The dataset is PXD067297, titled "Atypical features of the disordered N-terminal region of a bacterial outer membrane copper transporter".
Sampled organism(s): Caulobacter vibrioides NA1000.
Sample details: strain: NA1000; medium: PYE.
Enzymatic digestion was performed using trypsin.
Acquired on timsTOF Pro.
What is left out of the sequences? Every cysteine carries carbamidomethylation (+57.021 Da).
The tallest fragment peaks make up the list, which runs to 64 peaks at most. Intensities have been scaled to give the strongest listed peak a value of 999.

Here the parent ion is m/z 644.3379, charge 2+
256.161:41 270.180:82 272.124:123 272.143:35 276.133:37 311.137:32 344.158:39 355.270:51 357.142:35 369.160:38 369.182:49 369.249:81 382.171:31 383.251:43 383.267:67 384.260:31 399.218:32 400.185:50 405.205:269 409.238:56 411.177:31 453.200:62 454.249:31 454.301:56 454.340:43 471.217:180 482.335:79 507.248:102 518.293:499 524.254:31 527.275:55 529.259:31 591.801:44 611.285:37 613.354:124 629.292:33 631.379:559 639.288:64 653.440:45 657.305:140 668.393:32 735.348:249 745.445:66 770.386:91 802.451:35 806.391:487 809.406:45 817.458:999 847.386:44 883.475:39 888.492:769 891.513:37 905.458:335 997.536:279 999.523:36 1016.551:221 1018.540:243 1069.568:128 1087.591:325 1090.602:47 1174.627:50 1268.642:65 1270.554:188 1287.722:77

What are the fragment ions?
- y3, 405.205
- y4, 518.293
- y5, 631.379
- y6, 817.458
- y6(2+), 409.238
- y7, 888.492
- y8, 1016.551
- y9, 1087.591
- b3, 272.124
- b4, 400.185
- b5, 471.217
- b6, 657.305
- b7, 770.386
- b8, 883.475
- y8-NH3, 999.523
- y9-H2O, 1069.568
- b4-H2O, 382.171
- b6-H2O, 639.288

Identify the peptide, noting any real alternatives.
AEAQAWLLTER
Chance of being right: 0.99
Probable second peptide in the scan: IGVLVAVESTGDK/2 at m/z 644.36, with b3 270.180, b4 383.267, b5 482.335, y8 806.391, y9 905.458, y10 1018.540, y12 1174.627